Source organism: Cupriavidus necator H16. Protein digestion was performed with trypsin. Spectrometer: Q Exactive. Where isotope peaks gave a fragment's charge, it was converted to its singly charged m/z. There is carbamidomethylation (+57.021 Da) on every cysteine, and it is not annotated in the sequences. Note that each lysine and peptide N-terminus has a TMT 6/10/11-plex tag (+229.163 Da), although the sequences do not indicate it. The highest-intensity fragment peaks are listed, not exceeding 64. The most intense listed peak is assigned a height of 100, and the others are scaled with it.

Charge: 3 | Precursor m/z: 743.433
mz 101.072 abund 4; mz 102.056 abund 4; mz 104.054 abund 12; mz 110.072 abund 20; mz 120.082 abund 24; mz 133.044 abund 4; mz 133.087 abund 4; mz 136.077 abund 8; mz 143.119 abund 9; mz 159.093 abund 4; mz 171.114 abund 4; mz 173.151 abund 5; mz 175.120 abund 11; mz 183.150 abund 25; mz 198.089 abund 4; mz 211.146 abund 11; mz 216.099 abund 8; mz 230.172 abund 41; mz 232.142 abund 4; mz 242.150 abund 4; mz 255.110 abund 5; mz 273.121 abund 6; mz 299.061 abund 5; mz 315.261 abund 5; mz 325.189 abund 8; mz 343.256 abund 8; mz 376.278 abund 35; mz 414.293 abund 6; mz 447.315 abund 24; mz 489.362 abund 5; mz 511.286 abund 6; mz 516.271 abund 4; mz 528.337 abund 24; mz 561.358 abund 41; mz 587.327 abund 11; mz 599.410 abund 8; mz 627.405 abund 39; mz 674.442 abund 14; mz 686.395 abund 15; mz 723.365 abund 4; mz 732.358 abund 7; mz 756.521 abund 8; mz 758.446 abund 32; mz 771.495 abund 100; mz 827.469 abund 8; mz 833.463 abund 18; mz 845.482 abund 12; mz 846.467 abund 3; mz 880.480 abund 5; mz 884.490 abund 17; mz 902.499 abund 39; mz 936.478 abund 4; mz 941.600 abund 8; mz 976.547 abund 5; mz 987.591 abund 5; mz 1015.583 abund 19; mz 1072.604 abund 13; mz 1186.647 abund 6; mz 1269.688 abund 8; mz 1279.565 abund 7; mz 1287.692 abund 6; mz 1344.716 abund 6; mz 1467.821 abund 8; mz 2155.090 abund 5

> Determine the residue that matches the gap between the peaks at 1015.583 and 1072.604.
The gap amounts to 57.021; the matching residue is glycine (G) at residue mass 57.021.

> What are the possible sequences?
LANVMSGLGNTGLPLNAK
ID confidence: very high, 99%
Close rivals: none found

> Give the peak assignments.
104.054	imm(M)
143.119	int GL-CO
171.114	int GL
183.150	int LP-CO
198.089	int NT-H2O
211.146	int LP
216.099	int NT
230.172	intact tag
255.110	int GNT-H2O
273.121	int GNT
315.261	a1
325.189	int PLN
343.256	b1
376.278	y1
414.293	b2
447.315	y2
528.337	b3
561.358	y3
599.410	a4
627.405	b4
674.442	y4
758.446	b5
771.495	y5
827.469	b6-H2O
845.482	b6
884.490	b7-H2O
902.499	b7
941.600	y7
987.591	a8
1015.583	b8
1072.604	b9
1186.647	b10
1269.688	b11-H2O
1287.692	b11
1344.716	b12

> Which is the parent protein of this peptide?
Peptidase (H16_A3007, Q0K7D9), residues 72 to 89.

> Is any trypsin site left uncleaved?
None present.

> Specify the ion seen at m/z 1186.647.
The peak at m/z 1186.647 comes from b10, that is, the first 10 residues (LANVMSGLGN), charge 1+.